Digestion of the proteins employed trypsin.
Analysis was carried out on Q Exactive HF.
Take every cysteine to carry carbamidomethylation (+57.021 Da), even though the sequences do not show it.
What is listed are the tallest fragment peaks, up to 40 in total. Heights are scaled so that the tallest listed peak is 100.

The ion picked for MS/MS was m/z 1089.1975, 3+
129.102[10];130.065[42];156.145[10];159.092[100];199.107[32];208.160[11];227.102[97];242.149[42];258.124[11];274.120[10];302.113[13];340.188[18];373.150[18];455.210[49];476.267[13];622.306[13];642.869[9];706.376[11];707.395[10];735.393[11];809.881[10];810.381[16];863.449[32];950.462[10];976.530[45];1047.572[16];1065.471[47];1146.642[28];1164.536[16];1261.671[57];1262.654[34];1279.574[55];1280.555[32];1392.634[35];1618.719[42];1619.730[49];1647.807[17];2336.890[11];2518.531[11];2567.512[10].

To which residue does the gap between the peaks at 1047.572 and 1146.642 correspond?
The match is valine (V): gap 99.070, residue mass 99.068.

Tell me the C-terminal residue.
It is lysine (K).

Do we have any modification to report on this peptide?
No.

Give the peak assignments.
476.267  y4+
706.376  y6+
950.462  y8+
1065.471  y9+
1164.536  y10+
1279.574  y11+
1392.634  y12+
809.881  y14++
242.149  b2+
735.393  b6+
863.449  b7+
976.530  b8+
1047.572  b9+
1146.642  b10+
1261.671  b11+
1647.807  b14+
129.102  y1-H2O+
707.395  a6+
199.107  internal-EP-CO
227.102  internal-EP
258.124  internal-WA
274.120  internal-DW-CO
302.113  internal-DW
340.188  internal-PEI
373.150  internal-DWA
455.210  internal-PEID
159.092  Imm-W
810.381  y14++ isotope

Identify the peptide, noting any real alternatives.
IQLWGHQIAVDWAEPEIDVDEDVMETVK (99%)

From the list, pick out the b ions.
b2, b6, b7, b8, b9, b10, b11 and b14.

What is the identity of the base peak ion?
What appears at m/z 159.092 is Imm-W, namely the immonium ion of tryptophan.

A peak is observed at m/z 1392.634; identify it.
What appears at m/z 1392.634 is y12+, namely the last 12 residues (IDVDEDVMETVK), charge 1+.